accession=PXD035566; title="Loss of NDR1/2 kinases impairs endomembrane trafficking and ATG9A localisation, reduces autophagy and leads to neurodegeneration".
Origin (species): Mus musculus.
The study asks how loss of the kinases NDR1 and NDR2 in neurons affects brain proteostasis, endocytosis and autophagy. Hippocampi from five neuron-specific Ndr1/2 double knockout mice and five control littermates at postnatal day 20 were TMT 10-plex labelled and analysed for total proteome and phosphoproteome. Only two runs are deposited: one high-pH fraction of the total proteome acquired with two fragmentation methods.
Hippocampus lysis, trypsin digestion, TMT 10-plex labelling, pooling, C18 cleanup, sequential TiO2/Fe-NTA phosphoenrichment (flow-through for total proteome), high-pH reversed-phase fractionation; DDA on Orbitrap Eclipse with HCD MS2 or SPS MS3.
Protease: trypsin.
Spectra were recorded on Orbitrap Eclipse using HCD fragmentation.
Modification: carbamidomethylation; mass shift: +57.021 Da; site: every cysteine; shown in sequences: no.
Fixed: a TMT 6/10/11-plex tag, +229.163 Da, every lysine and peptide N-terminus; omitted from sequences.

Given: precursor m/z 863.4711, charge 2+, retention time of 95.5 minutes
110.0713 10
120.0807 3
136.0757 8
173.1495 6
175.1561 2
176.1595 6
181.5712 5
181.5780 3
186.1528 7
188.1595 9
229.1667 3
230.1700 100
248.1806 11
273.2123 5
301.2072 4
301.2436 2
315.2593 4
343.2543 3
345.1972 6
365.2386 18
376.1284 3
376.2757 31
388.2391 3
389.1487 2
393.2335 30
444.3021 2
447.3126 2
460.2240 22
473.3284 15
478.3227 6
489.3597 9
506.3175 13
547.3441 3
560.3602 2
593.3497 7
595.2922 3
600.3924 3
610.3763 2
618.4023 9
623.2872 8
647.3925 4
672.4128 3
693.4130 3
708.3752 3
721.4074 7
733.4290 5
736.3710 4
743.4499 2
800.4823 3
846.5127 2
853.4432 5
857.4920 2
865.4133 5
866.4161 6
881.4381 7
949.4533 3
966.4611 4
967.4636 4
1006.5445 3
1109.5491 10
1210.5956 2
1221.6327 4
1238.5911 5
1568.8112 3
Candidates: {"DDYLETLSSPK": "secure"}
PTMs: only the fixed ones
Monoisotopic mass: 1724.9238 Da
Error: +2.2 ppm
Explained intensity: 45%
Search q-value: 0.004
Source protein: SH3-containing GRB2-like protein 3-interacting protein 1 (Sgip1, Q8VD37)
Residues: 390-400
Organism: Mus musculus
Residues the ladder does not order: none
Identified fragments: {"intact tag": 230.1700, "y1": 376.2757, "b2": 460.2240, "y2": 473.3284, "immonium Y": 136.0757, "b3": 623.2872, "b1": 345.1972, "b5": 865.4133, "b4": 736.3710, "y4": 647.3925, "b6 13C": 967.4636, "b6": 966.4611, "a3": 595.2922, "a4": 708.3752, "y3": 560.3602, "y5-NH3": 743.4499}
Likely interfering peptide: YISQCIDEIK/2 at m/z 863.97, with y2 489.3597, b2 506.3175, b3 593.3497, y3 618.4023, b4 721.4074, y4 733.4290, y5 846.5127, b5 881.4381, y6 1006.5445, b7 1109.5491, y8 1221.6327, b8 1238.5911